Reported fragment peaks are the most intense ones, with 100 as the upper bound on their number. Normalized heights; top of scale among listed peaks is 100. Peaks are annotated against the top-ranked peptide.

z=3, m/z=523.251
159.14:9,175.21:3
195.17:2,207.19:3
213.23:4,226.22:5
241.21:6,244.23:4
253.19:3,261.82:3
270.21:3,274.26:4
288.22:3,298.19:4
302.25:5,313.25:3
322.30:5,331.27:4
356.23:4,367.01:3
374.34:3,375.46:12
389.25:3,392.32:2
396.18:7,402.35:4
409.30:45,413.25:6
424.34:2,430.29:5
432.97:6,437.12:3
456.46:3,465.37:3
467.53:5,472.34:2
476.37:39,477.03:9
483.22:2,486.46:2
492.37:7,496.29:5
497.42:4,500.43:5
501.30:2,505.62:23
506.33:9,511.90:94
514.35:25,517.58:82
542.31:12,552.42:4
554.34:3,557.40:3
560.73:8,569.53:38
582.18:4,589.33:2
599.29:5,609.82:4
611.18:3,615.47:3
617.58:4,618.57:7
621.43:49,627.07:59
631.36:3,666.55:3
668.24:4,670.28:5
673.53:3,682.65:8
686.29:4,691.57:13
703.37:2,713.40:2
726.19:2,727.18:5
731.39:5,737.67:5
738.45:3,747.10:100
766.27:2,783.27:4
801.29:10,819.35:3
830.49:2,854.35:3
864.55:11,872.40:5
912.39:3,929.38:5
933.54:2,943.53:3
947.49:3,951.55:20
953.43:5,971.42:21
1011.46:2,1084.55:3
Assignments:
* 175.21 = y1 +R
* 322.30 = y2 +F
* 409.30 = y3 +S
* 621.43 = y5 +VL
* 375.46 = y6²⁺ +K
* 864.55 = y7 +D
* 951.55 = y8 +S
* 476.37 = y8²⁺
* 569.53 = y9²⁺ +W
* 627.07 = y10²⁺ +D
* 691.57 = y11²⁺ +E
* 819.35 = b6
* 947.49 = b7 +K
* 801.29 = b6-H2O
* 517.58 = p-H2O³⁺
* 159.14 = W immonium
Match: [+57.0215]-EEDWSDKVLSFR
Confidence: 0.40
Not ruled out: E[+57.0215]EDWSDKVLSFR 0.40; EE[+57.0215]DWSDKVLSFR 0.05
Precursor neutral mass: 1566.731 Da

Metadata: Protease used: trypsin. For these measurements the instrument was Orbitrap Fusion Lumos. Low-resolution MS/MS; allow 0.5 m/z on fragment masses.